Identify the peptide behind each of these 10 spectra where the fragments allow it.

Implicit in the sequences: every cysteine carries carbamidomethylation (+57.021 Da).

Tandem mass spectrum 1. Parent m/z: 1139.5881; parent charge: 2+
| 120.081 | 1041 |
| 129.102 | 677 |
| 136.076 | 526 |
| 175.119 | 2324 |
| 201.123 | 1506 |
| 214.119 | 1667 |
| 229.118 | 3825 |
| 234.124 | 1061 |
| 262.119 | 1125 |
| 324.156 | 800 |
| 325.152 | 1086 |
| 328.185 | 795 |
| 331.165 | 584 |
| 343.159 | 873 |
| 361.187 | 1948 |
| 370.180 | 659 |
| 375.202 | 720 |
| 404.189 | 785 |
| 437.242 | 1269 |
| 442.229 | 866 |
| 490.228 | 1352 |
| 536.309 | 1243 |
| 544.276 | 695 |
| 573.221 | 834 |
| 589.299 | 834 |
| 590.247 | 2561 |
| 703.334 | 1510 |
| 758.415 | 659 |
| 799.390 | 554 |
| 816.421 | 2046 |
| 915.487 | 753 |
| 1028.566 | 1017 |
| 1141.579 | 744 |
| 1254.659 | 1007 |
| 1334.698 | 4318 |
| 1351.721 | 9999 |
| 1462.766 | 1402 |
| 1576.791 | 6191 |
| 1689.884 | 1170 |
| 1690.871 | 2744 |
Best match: VEVNFIN(-17.03)GAPPELVLLGENDR (0.50); or none of these (0.50)
Assignments: [(175.119, "y1"), (404.189, "y3"), (590.247, "y5"), (703.334, "y6"), (816.421, "y7"), (915.487, "y8"), (1028.566, "y9"), (1254.659, "y11"), (1351.721, "y12"), (1576.791, "y15"), (1689.884, "y16"), (229.118, "b2"), (328.185, "b3"), (442.229, "b4"), (589.299, "b5"), (799.390, "b7"), (1462.766, "b14"), (573.221, "y5-NH3"), (1334.698, "y12-NH3"), (201.123, "a2"), (214.119, "int(VN)"), (234.124, "int(NF-CO)"), (262.119, "int(NF)"), (324.156, "int(PPE)"), (325.152, "int(EVN-H2O)"), (343.159, "int(EVN)"), (361.187, "int(VNF)"), (375.202, "int(NFI)"), (437.242, "int(PPEL)"), (490.228, "int(EVNF)"), (536.309, "int(PPELV)"), (120.081, "imm. F")]

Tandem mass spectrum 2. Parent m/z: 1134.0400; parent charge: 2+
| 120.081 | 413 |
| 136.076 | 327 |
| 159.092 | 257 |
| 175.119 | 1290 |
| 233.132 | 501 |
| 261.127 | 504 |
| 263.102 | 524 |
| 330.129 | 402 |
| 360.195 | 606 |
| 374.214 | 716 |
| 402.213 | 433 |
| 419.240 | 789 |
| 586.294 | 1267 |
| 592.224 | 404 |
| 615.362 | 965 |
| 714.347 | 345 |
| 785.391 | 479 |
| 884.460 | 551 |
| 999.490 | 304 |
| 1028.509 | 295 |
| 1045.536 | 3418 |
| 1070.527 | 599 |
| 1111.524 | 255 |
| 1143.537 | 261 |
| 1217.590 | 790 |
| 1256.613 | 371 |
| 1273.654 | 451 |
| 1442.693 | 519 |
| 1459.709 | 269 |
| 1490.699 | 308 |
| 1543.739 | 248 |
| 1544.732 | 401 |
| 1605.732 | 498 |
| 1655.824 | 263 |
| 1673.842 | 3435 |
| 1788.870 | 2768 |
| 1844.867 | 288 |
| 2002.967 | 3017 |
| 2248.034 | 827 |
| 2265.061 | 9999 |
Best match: FDVDDITGELDCNRPVPFR as its M+2 isotope (0.99)
Assignments: [(175.119, "y1"), (419.240, "y3"), (615.362, "y5"), (1045.536, "y8"), (1273.654, "y10"), (1459.709, "y12"), (1673.842, "y14"), (1788.870, "y15"), (2002.967, "y17"), (263.102, "b2"), (592.224, "b5"), (402.213, "y3-NH3"), (1028.509, "y8-NH3"), (1143.537, "y9-NH3"), (1256.613, "y10-NH3"), (1442.693, "y12-NH3"), (1543.739, "y13-NH3"), (1655.824, "y14-H2O"), (2265.061, "prec"), (330.129, "int(DVD)"), (120.081, "imm. F"), (1544.732, "y13-NH3 13C")]

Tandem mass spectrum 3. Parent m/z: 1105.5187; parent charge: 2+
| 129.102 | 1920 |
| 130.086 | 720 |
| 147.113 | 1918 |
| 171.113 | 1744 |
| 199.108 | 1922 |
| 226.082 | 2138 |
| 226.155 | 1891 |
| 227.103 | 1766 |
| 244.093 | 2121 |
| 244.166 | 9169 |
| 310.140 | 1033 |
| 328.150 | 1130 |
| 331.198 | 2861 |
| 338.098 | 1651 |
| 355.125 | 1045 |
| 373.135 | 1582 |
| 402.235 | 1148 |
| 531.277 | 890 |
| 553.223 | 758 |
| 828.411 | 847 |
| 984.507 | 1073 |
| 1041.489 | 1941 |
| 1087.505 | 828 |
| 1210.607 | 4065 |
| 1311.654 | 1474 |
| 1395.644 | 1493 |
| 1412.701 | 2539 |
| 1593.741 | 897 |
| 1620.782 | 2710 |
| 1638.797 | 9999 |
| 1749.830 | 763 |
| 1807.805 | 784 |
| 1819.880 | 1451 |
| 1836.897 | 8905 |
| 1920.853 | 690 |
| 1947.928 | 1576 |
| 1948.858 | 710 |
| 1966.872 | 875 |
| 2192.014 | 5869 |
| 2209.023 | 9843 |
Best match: ENEPTPETTPERPAEEASPK as its M+1 isotope (0.99)
Assignments: [(147.113, "y1"), (244.166, "y2"), (331.198, "y3"), (402.235, "y4"), (531.277, "y5"), (828.411, "y8"), (984.507, "y9"), (1210.607, "y11"), (1311.654, "y12"), (1412.701, "y13"), (1638.797, "y15"), (1836.897, "y17"), (244.093, "b2"), (373.135, "b3"), (1807.805, "b16"), (129.102, "y1-H2O"), (130.086, "y1-NH3"), (226.155, "y2-H2O"), (1620.782, "y15-H2O"), (1819.880, "y17-NH3"), (1947.928, "y18-H2O"), (226.082, "b2-H2O"), (355.125, "b3-H2O"), (553.223, "b5-H2O"), (1948.858, "b18-NH3"), (2209.023, "prec"), (171.113, "int(PT-CO)"), (199.108, "int(PT)"), (227.103, "int(EP)"), (310.140, "int(EPT-H2O)"), (328.150, "int(EPT)")]

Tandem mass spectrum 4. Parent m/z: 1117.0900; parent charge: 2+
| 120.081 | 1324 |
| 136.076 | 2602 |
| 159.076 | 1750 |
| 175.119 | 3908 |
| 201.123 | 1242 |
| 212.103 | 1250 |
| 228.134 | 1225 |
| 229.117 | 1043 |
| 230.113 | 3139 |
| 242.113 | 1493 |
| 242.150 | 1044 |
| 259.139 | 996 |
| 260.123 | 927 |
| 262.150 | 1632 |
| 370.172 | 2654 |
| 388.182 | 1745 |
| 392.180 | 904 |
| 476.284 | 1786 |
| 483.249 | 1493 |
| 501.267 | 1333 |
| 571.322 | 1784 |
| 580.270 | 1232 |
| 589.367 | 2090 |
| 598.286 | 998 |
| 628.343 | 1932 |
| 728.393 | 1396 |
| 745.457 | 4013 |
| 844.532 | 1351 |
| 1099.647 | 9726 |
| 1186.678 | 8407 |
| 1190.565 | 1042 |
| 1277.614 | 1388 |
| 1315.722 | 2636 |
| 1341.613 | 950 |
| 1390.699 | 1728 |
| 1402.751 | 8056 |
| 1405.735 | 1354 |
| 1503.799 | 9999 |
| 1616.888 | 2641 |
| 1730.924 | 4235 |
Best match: SATQLNLTSESPSAVGVLTLSR as its M+2 isotope (0.85); or SATQLN(+0.98)LTSESPSAVGVLTLSR as its M+1 isotope (0.05)
Either deamidation, or the instrument picked a heavier isotope.
Assignments for the leading candidate: [(175.119, "y1"), (262.150, "y2"), (476.284, "y4"), (589.367, "y5"), (745.457, "y7"), (844.532, "y8"), (1099.647, "y11"), (1186.678, "y12"), (1315.722, "y13"), (1402.751, "y14"), (1503.799, "y15"), (1616.888, "y16"), (1730.924, "y17"), (159.076, "b2"), (260.123, "b3"), (388.182, "b4"), (501.267, "b5"), (728.393, "b7"), (242.113, "b3-H2O"), (370.172, "b4-H2O"), (598.286, "b6-NH3"), (201.123, "int(LS)"), (212.103, "int(TQ-H2O)"), (228.134, "int(LN)"), (230.113, "int(TQ)"), (242.150, "int(QL)")]

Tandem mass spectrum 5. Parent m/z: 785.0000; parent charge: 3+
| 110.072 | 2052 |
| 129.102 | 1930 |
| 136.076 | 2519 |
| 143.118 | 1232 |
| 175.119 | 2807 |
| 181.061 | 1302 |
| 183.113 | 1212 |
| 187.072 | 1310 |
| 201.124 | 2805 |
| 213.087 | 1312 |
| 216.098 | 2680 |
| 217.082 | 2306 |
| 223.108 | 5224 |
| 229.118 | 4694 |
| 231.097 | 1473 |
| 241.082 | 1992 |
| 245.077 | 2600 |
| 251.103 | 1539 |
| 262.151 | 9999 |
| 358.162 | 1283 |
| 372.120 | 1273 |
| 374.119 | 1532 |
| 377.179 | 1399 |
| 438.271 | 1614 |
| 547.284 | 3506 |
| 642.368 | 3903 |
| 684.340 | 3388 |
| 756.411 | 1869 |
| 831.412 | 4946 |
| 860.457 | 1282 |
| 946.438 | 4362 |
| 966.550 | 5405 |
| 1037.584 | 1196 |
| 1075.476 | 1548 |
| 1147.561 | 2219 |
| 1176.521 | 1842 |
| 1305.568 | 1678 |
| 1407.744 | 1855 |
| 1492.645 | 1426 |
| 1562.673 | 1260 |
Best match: IDEEDTSAGEETEN(+0.98)FHGIDSR as its M+1 isotope (0.90)
Assignments: [(175.119, "y1"), (262.151, "y2"), (377.179, "y3"), (547.284, "y5"), (684.340, "y6"), (831.412, "y7"), (946.438, "y8"), (1075.476, "y9"), (1176.521, "y10"), (1305.568, "y11"), (1562.673, "y14"), (229.118, "b2"), (358.162, "b3"), (201.124, "a2"), (187.072, "int(GE)"), (213.087, "int(ET-H2O)"), (216.098, "int(SAG)"), (217.082, "int(DT)"), (231.097, "int(ET)"), (245.077, "int(DE)"), (374.119, "int(DEE)"), (110.072, "imm. H")]

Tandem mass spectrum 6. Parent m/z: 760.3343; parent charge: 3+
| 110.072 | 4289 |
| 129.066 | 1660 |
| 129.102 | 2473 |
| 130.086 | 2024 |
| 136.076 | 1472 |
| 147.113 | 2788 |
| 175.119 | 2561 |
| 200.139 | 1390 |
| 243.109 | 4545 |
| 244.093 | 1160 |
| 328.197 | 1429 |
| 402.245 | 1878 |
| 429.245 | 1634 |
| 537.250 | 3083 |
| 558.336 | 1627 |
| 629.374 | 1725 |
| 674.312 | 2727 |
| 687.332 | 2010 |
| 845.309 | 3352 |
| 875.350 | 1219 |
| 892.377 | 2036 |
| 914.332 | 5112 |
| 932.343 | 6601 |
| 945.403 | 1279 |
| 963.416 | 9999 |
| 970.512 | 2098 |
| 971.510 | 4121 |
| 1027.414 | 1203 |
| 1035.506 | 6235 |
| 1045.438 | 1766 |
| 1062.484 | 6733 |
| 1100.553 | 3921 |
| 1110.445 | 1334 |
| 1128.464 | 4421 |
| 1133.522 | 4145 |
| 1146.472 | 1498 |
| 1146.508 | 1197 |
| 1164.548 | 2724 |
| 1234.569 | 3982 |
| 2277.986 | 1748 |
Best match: M(+15.99)THSQEDSLTAVAW(+31.99)HSTSDK (0.80); or MTH(+15.99)SQEDSLTAVAW(+31.99)HSTSDK (0.10)
The site of the modification is ambiguous.
Assignments for the leading candidate: [(147.113, "y1"), (537.250, "y5"), (674.312, "y6"), (892.377, "y7"), (963.416, "y8"), (1062.484, "y9"), (1133.522, "y10"), (1234.569, "y11"), (845.309, "b7"), (932.343, "b8"), (1146.472, "b10"), (129.102, "y1-H2O"), (130.086, "y1-NH3"), (875.350, "y7-NH3"), (945.403, "y8-H2O"), (914.332, "b8-H2O"), (1027.414, "b9-H2O"), (1128.464, "b10-H2O"), (110.072, "imm. H")]

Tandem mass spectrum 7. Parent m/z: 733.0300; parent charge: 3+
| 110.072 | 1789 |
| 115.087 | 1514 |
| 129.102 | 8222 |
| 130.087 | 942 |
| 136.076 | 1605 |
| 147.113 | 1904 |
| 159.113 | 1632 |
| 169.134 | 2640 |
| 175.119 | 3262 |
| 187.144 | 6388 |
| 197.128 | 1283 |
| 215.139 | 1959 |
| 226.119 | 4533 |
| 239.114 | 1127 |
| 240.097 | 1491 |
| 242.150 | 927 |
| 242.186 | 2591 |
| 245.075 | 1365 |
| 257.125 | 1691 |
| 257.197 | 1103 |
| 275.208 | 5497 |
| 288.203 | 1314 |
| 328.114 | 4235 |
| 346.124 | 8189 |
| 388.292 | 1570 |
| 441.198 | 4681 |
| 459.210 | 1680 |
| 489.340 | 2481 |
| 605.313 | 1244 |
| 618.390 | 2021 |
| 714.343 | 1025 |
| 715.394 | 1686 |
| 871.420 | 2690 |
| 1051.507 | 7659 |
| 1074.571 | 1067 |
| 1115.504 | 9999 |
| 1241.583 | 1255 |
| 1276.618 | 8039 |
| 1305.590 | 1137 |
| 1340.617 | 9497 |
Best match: TLQQTSPVPQPM(+15.99)HPNQYGR as its M+2 isotope (0.75); or none of these (0.25)
Assignments: [(175.119, "y1"), (871.420, "y7"), (1115.504, "y9"), (1340.617, "y11"), (215.139, "b2"), (1051.507, "y9-CH4SO"), (1276.618, "y11-CH4SO"), (197.128, "b2-H2O"), (187.144, "a2"), (110.072, "imm. H"), (136.076, "imm. Y")]

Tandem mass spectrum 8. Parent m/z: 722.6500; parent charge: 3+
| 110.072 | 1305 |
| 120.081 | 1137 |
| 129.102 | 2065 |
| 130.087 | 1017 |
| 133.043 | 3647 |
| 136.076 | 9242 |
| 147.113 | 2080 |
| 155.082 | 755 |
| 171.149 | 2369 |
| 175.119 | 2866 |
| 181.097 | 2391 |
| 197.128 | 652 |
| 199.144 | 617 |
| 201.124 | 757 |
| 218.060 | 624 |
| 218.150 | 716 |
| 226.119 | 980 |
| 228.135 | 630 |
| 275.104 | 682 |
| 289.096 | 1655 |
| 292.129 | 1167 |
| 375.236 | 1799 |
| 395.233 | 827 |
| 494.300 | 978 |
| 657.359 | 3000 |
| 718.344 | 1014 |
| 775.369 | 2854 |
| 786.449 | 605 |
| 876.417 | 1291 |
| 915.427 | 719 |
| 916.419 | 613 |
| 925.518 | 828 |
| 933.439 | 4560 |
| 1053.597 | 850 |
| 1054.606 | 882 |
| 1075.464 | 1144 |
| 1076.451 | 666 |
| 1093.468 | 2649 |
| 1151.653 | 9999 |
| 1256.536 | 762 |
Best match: AGCYTIATAYCGTGNNDSIR as its M+1 isotope (0.90)
Assignments: [(175.119, "y1"), (375.236, "y3"), (718.344, "y6"), (775.369, "y7"), (876.417, "y8"), (933.439, "y9"), (1093.468, "y10"), (1256.536, "y11"), (289.096, "b3"), (915.427, "y9-H2O"), (916.419, "y9-NH3"), (1075.464, "y10-H2O"), (1076.451, "y10-NH3"), (201.124, "int(SI)"), (218.060, "int(GC)"), (133.043, "imm. C(cam)"), (136.076, "imm. Y")]

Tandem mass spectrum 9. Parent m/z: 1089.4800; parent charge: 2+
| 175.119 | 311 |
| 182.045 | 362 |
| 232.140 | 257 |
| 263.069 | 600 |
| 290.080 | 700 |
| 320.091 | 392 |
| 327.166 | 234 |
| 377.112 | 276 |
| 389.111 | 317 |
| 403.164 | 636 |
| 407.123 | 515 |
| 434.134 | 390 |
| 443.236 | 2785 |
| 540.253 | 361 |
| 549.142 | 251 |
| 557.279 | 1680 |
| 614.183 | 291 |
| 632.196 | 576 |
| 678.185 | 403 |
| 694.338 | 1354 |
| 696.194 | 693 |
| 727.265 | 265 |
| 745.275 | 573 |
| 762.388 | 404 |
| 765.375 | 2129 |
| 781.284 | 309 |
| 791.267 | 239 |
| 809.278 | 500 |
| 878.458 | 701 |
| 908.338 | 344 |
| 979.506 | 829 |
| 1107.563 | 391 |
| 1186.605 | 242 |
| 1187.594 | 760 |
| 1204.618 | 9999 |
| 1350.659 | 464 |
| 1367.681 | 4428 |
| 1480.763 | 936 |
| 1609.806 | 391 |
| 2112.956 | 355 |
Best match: DM(+15.99)GSCEIYPQTIAHNPNGR as its M+2 isotope (0.99)
Assignments: [(175.119, "y1"), (232.140, "y2"), (443.236, "y4"), (557.279, "y5"), (694.338, "y6"), (765.375, "y7"), (878.458, "y8"), (979.506, "y9"), (1107.563, "y10"), (1204.618, "y11"), (1367.681, "y12"), (1480.763, "y13"), (1609.806, "y14"), (263.069, "b2"), (320.091, "b3"), (407.123, "b4"), (696.194, "b6"), (809.278, "b7"), (540.253, "y5-NH3"), (1186.605, "y11-H2O"), (1187.594, "y11-NH3"), (1350.659, "y12-NH3"), (389.111, "b4-H2O"), (549.142, "b5-H2O"), (632.196, "b6-CH4SO"), (678.185, "b6-H2O"), (791.267, "b7-H2O"), (781.284, "a7"), (290.080, "int(CE)"), (327.166, "int(PQT)"), (377.112, "int(SCE)"), (403.164, "int(CEI)"), (434.134, "int(GSCE)")]

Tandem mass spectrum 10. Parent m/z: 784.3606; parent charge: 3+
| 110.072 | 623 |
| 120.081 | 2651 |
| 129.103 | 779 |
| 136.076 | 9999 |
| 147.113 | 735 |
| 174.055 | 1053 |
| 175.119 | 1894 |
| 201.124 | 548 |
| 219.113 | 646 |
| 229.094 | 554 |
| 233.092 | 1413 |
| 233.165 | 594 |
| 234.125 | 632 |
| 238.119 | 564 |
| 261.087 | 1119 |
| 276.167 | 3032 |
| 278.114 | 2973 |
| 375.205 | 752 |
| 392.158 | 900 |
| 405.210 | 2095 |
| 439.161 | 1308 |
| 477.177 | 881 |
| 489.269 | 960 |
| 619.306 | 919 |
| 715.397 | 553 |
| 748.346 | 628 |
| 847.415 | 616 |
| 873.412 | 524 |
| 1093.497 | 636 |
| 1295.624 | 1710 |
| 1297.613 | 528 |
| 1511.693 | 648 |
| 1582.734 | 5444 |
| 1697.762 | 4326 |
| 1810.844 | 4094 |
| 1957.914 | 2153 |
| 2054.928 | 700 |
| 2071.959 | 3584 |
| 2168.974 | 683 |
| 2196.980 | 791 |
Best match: YNNFLDATDRYEVEVDETR as its M+2 isotope (0.99)
Assignments: [(175.119, "y1"), (276.167, "y2"), (405.210, "y3"), (619.306, "y5"), (748.346, "y6"), (847.415, "y7"), (1295.624, "y10"), (1511.693, "y12"), (1582.734, "y13"), (1697.762, "y14"), (1810.844, "y15"), (1957.914, "y16"), (2071.959, "y17"), (1093.497, "y18^2"), (278.114, "b2"), (392.158, "b3"), (2054.928, "y17-NH3"), (2168.974, "y18-NH3"), (261.087, "b2-NH3"), (229.094, "int(NN)"), (375.205, "int(NFL)"), (120.081, "imm. F"), (136.076, "imm. Y")]

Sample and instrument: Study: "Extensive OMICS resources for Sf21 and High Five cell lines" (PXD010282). The study covers Spodoptera frugiperda and Trichoplusia ni. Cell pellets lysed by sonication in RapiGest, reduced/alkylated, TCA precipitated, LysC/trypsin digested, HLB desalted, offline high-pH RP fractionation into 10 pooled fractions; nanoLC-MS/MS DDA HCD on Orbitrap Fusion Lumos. The proteins were cleaved with trypsin. Where isotope peaks gave a fragment's charge, it was converted to its singly charged m/z.